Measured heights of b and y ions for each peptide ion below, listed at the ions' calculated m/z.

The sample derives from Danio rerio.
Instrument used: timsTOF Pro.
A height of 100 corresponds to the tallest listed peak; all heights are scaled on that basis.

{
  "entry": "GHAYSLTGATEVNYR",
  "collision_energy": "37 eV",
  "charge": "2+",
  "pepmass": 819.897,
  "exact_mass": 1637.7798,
  "MZ": [195.088, 266.125, 338.182, 429.188, 452.225, 516.220, 551.294, 629.304, 680.336, 730.352, 781.384, 787.373, 852.421, 858.410, 909.442, 1010.490, 1210.606, 1444.707],
  "intensity": [100, 31, 40, 80, 28, 52, 28, 57, 20, 37, 11, 38, 13, 21, 34, 52, 10, 20],
  "label": ["b2+", "b3+", "y2+", "b4+", "y3+", "b5+", "y4+", "b6+", "y5+", "b7+", "y6+", "b8+", "y7+", "b9+", "y8+", "y9+", "y11+", "y13+"]
}

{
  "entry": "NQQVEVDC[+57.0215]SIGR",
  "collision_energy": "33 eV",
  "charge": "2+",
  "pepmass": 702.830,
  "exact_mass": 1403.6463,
  "MZ": [232.140, 243.109, 345.224, 371.167, 432.257, 470.236, 592.287, 599.278, 698.347, 707.314, 806.383, 935.425, 1034.494, 1162.552],
  "intensity": [4, 38, 10, 100, 21, 51, 43, 14, 19, 57, 21, 50, 14, 16],
  "label": ["y2+", "b2+", "y3+", "b3+", "y4+", "b4+", "y5+", "b5+", "b6+", "y6+", "y7+", "y8+", "y9+", "y10+"]
}

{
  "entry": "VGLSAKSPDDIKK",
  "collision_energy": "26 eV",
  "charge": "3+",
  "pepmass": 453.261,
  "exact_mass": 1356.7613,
  "MZ": [270.181, 275.208, 357.213, 358.203, 388.292, 401.719, 428.250, 465.766, 501.285, 503.319, 544.801, 601.343, 618.346, 629.854, 643.377, 715.398, 802.430, 855.457, 930.525, 1001.563, 1088.595],
  "intensity": [22, 21, 9, 20, 11, 13, 9, 15, 19, 26, 42, 8, 13, 100, 9, 57, 44, 7, 10, 11, 4],
  "label": ["b3+", "y2+", "b4+", "y6++", "y3+", "y7++", "b5+", "y8++", "y9++", "y4+", "y10++", "y11++", "y5+", "y12++", "b7+", "y6+", "y7+", "b9+", "y8+", "y9+", "y10+"]
}

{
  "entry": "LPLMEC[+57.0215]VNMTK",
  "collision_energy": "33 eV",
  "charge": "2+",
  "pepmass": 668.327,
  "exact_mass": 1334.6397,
  "MZ": [211.144, 248.160, 324.228, 379.201, 455.269, 493.244, 584.311, 592.312, 744.342, 752.343, 843.410, 881.386, 957.453, 1012.426, 1088.494, 1125.510, 1222.563],
  "intensity": [13, 74, 91, 49, 55, 100, 30, 69, 14, 67, 13, 92, 34, 66, 49, 21, 28],
  "label": ["b2+", "y2+", "b3+", "y3+", "b4+", "y4+", "b5+", "y5+", "b6+", "y6+", "b7+", "y7+", "b8+", "y8+", "b9+", "y9+", "y10+"]
}

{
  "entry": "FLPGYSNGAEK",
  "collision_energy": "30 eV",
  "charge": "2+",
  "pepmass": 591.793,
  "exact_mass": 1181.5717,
  "MZ": [261.160, 276.155, 347.193, 404.214, 518.257, 605.289, 768.352, 825.374, 836.394, 907.431, 922.427],
  "intensity": [100, 47, 87, 16, 95, 82, 42, 18, 65, 67, 82],
  "label": ["b2+", "y2+", "y3+", "y4+", "y5+", "y6+", "y7+", "y8+", "b8+", "b9+", "y9+"]
}

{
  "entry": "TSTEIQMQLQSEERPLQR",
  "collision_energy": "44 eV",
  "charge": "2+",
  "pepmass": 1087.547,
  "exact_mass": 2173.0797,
  "MZ": [419.177, 513.314, 660.320, 669.415, 791.360, 798.458, 919.419, 927.501],
  "intensity": [49, 100, 48, 10, 24, 48, 25, 22],
  "label": ["b4+", "y4+", "b6+", "y5+", "b7+", "y6+", "b8+", "y7+"]
}

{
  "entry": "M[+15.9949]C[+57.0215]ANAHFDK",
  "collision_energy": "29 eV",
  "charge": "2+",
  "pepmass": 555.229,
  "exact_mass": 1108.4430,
  "MZ": [262.140, 308.073, 379.110, 409.208, 493.153, 546.267, 564.190, 617.304, 701.249, 731.347, 802.384, 848.318, 962.415, 963.345],
  "intensity": [36, 36, 39, 95, 26, 67, 67, 29, 31, 38, 100, 6, 31, 58],
  "label": ["y2+", "b2+", "b3+", "y3+", "b4+", "y4+", "b5+", "y5+", "b6+", "y6+", "y7+", "b7+", "y8+", "b8+"]
}